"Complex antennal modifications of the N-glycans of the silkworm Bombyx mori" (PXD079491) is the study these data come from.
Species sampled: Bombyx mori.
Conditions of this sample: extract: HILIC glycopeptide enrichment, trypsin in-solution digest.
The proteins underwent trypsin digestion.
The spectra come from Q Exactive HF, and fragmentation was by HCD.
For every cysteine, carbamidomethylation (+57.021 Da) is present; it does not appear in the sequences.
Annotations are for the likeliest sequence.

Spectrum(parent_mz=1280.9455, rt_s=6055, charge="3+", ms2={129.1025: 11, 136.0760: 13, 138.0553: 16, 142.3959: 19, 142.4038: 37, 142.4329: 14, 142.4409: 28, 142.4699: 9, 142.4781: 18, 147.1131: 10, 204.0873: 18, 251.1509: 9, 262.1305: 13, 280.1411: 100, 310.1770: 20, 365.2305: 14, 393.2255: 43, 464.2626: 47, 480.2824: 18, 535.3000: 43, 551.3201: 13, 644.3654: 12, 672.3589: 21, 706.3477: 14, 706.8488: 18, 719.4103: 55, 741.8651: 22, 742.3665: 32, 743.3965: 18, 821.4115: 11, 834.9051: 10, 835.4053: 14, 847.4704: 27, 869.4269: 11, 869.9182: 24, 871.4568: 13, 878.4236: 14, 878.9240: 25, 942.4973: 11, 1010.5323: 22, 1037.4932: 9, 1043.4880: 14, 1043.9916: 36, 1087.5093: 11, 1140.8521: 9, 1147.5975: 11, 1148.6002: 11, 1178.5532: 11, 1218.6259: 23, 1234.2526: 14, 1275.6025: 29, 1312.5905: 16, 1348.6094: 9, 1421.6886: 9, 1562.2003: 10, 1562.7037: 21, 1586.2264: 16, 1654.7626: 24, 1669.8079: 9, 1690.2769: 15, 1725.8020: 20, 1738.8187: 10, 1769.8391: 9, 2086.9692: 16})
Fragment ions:
- b3, 280.1411
- y7, 719.4103
- b5, 464.2626
- b4, 393.2255
- b6, 535.3000
- b16²⁺ M+1, 742.3665
- y9, 847.4704
- b18²⁺ M+1, 878.9240
- y12, 1218.6259
- b16²⁺, 741.8651
- y10, 1010.5323
- b7, 672.3589
- y2, 310.1770
- y4, 480.2824
- b8, 743.3965
- b15²⁺ M+1, 706.8488
- b15²⁺, 706.3477
- b17²⁺ M+1, 835.4053
- y21²⁺, 1043.4880
- a4, 365.2305
- b18²⁺, 878.4236
- b9, 871.4568
- y5, 551.3201
- Y immonium, 136.0760
- b3-H2O, 262.1305
- a7, 644.3654
- y11 M+1, 1148.6002
- y1-H2O, 129.1025
- b10, 942.4973
- y11, 1147.5975
- y1, 147.1131
- b18-NH3, 1738.8187
- b17²⁺, 834.9051
- int(HL), 251.1509
Potential peptides:
1. AAHLAAHAQASTSHGAWSPGYGGYASDAHYGAPAAGLYK	confident, 99%
Elemental formula: C172H242N50O52
Calculated monoisotopic mass: 3839.7829 Da
Error: +8.3 ppm
Taxon: Bombyx mori
Measured neutral mass: 3839.815 Da
Stretches of unproven order: A1-H3, S11-G15, P19-D27, G31-A32, P33-A34, G36-L37